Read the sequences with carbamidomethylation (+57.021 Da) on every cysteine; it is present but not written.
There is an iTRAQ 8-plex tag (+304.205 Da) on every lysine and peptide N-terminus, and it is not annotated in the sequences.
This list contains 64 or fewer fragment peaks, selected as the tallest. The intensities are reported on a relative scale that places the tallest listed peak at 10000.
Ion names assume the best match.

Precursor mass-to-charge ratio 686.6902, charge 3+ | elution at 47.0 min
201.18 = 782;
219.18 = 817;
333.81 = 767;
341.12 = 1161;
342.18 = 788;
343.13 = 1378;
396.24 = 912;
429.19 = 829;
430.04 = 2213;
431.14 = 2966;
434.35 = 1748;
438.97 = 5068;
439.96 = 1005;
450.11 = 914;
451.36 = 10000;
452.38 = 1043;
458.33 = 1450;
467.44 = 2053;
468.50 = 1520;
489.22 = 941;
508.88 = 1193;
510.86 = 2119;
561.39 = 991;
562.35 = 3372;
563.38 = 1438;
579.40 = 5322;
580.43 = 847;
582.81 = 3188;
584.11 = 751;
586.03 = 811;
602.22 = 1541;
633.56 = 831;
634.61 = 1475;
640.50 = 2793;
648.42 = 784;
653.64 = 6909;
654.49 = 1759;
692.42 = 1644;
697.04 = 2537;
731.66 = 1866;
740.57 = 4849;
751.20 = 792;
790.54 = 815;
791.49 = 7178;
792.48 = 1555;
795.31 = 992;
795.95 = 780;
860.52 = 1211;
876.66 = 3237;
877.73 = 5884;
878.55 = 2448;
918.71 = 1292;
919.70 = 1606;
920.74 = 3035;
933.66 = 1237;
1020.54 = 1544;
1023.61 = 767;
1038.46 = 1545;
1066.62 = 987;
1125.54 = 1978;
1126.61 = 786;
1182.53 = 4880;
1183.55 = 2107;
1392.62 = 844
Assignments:
| m/z | ion |
|---|---|
| 333.81 | y3^2 |
| 396.24 | b4^2 |
| 434.35 | b1 |
| 438.97 | y5^2 |
| 451.36 | y1 |
| 452.38 | y1 isotope |
| 458.33 | y6-H2O^2 |
| 467.44 | y6^2 |
| 510.86 | y7^2 or b6-H2O^2 |
| 561.39 | y2-H2O |
| 579.40 | y2 |
| 580.43 | y2 isotope |
| 582.81 | b8-H2O^2 |
| 634.61 | y9^2 |
| 640.50 | b9^2 |
| 648.42 | y3-H2O |
| 692.42 | b3 |
| 697.04 | b10^2 |
| 731.66 | b11-H2O^2 |
| 740.57 | b11^2 |
| 791.49 | b4 |
| 792.48 | b4 isotope |
| 860.52 | b5-H2O |
| 876.66 | y5 |
| 933.66 | y6 |
| 1020.54 | b6-H2O or y7 |
| 1038.46 | b6 |
| 1125.54 | b7 |
| 1126.61 | b7 isotope |
| 1182.53 | b8 |
| 1183.55 | b8 isotope |
| 1392.62 | b10 |
Proposed sequence: EEEVSCSGPLSQK
Probability correct: 99%
Molecular formula: C72[13C]14H144N22[15N]2O31S
Mass error: -3.5 ppm
Share of listed intensity explained: 60%
Bonds covered: 10 of 12
Protein match: Anaphase-promoting complex subunit 5 (Anapc5, A1L1K3)
Location: 183-195
Residues the ladder does not order: S5-C6

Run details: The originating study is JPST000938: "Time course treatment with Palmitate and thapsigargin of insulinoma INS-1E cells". Source species: Rattus rattus. Sample conditions: material: INS-1E insulinoma cells; strain: INS-1E. Cleavage enzyme: trypsin. The spectra come from LTQ Orbitrap Velos, and fragmentation was by CID. Fragments were measured at unit resolution, so match them within 0.5 m/z.